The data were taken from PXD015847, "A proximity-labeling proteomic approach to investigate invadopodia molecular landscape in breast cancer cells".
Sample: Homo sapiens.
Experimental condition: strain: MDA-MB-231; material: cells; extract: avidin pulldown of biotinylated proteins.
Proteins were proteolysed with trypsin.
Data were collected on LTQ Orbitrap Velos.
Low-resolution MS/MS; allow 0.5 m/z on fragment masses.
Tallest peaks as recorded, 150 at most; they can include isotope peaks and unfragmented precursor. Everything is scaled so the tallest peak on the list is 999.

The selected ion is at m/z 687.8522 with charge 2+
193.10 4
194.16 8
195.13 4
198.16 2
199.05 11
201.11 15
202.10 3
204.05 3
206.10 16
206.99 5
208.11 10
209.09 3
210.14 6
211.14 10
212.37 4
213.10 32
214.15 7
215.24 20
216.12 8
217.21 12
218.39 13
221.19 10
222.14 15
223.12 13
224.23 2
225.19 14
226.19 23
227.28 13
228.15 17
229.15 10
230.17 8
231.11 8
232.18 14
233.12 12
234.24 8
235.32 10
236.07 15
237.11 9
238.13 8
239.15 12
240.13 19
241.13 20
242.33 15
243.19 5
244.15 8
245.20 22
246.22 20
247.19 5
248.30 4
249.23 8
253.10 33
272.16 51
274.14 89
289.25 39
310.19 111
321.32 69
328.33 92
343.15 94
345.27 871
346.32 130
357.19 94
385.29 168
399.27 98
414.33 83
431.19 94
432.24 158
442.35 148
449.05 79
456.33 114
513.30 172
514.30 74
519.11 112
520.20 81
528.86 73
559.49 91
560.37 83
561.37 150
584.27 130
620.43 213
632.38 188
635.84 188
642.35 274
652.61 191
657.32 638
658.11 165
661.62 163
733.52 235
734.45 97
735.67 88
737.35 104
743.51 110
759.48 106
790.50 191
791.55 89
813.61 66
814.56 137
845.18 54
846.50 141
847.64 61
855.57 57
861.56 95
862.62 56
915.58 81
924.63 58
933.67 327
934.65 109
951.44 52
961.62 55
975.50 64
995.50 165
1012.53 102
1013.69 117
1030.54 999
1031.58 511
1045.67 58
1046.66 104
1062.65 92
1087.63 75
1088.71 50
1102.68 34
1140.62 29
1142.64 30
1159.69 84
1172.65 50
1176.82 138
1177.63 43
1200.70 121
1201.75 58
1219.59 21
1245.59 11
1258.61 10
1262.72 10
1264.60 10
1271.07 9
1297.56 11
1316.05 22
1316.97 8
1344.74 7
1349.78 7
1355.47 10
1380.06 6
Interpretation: [Acetyl]-RNESLTATDGLR
ID confidence: 80%
Also possible: another sequence or form 20%
Precursor neutral mass: 1373.690 Da
Peak labels: 328.33: y3-NH3 | 345.27: y3 | 414.33: a3 | 442.35: b3 or y4-H2O | 561.37: y5 | 632.38: y6 | 642.35: b5 | 733.52: y7 | 734.45: y7 isotope | 743.51: b6 | 814.56: b7 | 846.50: y8 | 847.64: y8 isotope | 915.58: b8 or y9-H2O | 933.67: y9 | 934.65: y9 isotope | 1012.53: b9-H2O | 1030.54: b9 | 1031.58: b9 isotope | 1045.67: y10-NH3 | 1062.65: y10 | 1087.63: b10 | 1088.71: b10 isotope | 1172.65: a11 | 1200.70: b11 | 1201.75: b11 isotope